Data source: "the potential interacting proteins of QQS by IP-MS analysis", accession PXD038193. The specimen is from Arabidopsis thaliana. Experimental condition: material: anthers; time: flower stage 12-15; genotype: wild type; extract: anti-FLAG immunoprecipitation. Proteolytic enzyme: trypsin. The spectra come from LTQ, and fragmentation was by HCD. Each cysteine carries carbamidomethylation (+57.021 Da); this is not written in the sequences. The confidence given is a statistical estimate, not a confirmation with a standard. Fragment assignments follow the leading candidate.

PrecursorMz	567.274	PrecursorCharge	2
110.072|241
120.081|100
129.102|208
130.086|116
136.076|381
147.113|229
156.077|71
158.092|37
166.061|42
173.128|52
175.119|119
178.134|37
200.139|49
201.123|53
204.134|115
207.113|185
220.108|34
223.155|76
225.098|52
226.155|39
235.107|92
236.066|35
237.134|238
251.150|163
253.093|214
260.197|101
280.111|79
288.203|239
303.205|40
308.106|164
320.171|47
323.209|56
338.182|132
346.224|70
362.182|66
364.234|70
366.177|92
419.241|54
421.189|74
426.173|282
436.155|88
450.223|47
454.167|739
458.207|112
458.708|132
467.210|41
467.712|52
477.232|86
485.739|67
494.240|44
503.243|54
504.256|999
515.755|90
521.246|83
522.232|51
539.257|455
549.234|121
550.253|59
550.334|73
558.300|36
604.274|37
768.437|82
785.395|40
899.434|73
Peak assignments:
* 147.113 = y1 +K
* 785.395 = y6
* 899.434 = y7 +N
* 450.223 = y7(2+)
* 485.739 = y8(2+) +A
* 235.107 = b2 +YA
* 129.102 = y1-18
* 130.086 = y1-17
* 477.232 = y8-17(2+)
* 207.113 = a2
* 110.072 = imm H
* 136.076 = imm Y
Likeliest peptide: YANSHEWVK
Conf.: very high, 99%
Next best: none found
Formula: C52H72N14O15
Matched intensity: 21%
Backbone bonds with an ion: 4 of 8
Observed mass: 1132.533 Da
Residues whose order the peaks leave open: S4-V8